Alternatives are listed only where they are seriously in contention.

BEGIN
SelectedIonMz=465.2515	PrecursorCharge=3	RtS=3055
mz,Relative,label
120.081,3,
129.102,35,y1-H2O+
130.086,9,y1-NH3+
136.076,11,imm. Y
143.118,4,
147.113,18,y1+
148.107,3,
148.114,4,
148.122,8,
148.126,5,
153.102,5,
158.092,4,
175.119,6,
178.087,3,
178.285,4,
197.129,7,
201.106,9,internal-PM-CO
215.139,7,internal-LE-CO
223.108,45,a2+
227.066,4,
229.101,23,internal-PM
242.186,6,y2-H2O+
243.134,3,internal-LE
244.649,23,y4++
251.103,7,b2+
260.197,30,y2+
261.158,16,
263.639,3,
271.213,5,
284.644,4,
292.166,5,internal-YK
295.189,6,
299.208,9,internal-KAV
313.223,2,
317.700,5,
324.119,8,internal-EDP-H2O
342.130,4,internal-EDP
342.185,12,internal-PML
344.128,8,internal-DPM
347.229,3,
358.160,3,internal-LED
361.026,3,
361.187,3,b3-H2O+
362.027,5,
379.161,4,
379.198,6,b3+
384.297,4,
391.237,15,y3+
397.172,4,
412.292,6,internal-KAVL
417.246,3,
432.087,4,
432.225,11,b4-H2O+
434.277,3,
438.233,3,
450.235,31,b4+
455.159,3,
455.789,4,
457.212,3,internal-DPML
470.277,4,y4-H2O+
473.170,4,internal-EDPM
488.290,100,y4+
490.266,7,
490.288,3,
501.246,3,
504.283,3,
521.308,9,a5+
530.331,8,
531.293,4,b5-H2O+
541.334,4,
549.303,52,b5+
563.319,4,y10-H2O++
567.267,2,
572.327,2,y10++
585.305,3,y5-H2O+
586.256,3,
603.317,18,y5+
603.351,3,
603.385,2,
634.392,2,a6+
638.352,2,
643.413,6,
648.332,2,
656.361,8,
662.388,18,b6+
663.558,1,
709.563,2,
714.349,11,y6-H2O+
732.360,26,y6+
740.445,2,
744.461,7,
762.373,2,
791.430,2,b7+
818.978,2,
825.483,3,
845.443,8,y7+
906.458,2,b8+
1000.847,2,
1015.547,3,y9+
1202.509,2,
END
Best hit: SYKAVLEDPMLK (confident, 99%)
Molecular formula: C63H104N14O19S
Theoretical neutral mass: 1392.7323 Da
Explained intensity: 74%
Bonds covered: 10 of 11
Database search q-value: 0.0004
Species: Homo sapiens
Neutral mass: 1392.733 Da
Order taken from the database: S1-Y2

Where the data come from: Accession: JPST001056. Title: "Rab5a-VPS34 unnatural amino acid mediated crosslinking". This sample is of Homo sapiens origin. For digestion, trypsin was used. Spectrometer: Orbitrap Fusion Lumos.